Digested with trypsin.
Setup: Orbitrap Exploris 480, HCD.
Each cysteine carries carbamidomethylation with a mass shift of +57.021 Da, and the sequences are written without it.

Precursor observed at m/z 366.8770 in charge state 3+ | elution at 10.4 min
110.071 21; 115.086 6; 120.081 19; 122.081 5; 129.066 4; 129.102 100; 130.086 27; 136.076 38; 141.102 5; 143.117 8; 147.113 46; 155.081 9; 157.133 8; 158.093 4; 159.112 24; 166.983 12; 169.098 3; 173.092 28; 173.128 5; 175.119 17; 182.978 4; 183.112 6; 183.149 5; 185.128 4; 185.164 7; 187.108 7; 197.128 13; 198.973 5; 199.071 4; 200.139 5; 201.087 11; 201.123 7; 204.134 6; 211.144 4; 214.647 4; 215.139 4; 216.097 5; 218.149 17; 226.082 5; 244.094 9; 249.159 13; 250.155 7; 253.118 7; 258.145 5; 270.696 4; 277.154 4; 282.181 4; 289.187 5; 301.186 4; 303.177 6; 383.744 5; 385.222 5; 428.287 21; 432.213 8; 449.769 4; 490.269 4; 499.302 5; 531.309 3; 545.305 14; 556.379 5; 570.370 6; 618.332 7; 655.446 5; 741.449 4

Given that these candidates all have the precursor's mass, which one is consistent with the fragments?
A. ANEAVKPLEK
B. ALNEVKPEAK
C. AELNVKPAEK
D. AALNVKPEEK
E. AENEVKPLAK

E fits best. Matching b and y ions: 1 for A, 3 for B, 3 for C, 1 for D and 8 for E.

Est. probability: 0.99
Fragment matches: 129.102 [y1-H2O]; 147.113 [y1]; 173.092 [a2]; 130.086 [y1-NH3]; 428.287 [y4]; 218.149 [y2]; 201.087 [b2]; 201.123 [y2-NH3]; 556.379 [y5]; 383.744 [y7-H2O^2]; 655.446 [y6]; 200.139 [y2-H2O]; 282.181 [int(PLA)]; 214.647 [y4^2]; 449.769 [y8^2]